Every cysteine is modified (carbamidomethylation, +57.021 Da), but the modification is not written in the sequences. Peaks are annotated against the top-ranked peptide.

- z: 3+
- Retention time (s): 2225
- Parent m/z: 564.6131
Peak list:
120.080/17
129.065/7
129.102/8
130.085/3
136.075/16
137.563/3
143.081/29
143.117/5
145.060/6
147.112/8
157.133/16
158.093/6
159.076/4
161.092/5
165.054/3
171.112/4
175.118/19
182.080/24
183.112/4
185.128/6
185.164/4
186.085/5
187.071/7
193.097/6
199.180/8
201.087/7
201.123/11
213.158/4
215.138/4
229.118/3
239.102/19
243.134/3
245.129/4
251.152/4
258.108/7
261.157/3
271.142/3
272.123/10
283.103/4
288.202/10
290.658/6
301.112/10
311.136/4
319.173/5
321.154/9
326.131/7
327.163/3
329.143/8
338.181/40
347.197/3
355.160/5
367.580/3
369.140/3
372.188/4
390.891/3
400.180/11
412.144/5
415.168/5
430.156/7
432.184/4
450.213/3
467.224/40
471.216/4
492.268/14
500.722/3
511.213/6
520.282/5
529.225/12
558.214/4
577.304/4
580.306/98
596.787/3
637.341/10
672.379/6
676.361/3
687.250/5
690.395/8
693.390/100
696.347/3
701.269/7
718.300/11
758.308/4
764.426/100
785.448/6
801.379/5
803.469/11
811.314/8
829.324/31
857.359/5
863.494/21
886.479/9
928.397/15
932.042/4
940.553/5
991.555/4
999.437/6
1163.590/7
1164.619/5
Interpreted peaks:
y1 175.118
y2 338.181
y3 467.224
y4 580.306
y4^2 290.658
y5 693.390
y5^2 347.197
y6 764.426
y7 863.494
y8 991.555
y10 1163.590
b2 143.081
b3 272.123
b4 329.143
b5 400.180
b6 529.225
b8 701.269
b9 829.324
b10 928.397
b11 999.437
y1-NH3 158.093
y2-NH3 321.154
y5-NH3 676.361
b4-H2O 311.136
b6-H2O 511.213
b9-H2O 811.314
a5 372.188
int GA 129.065
int VA-CO 143.117
int AI-CO 157.133
int EG-CO 159.076
int VA 171.112
int AI 185.128
int GQ 186.085
int EG 187.071
int AE 201.087
int IE-CO 215.138
int IE 243.134
int AEG 258.108
int N(+0.98)GQ 301.112
int EN(+0.98)GQ 430.156
immonium Y 136.075
Ranked matches: {"AAEGAEN(+0.98)GQVAIIEYR": "95%"}
Modifications: deamidation on N7; Elemental formula: C72H114N20O27; Precursor error: +0.7 ppm; Protein match: Translationally-controlled tumor protein homolog (tct-1, Q93573); Protein positions: 144-159; Protein's organism: Caenorhabditis elegans; Order not fixed by the main ion series: N7-G8

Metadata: Species of origin: Caenorhabditis elegans. Recorded for this sample: material: embryos; treatment: heat stress (26 °C); extract: GFP-Trap immunoprecipitation. Peptides were produced with trypsin as the protease. Recorded with HCD fragmentation (instrument: Orbitrap Exploris 480).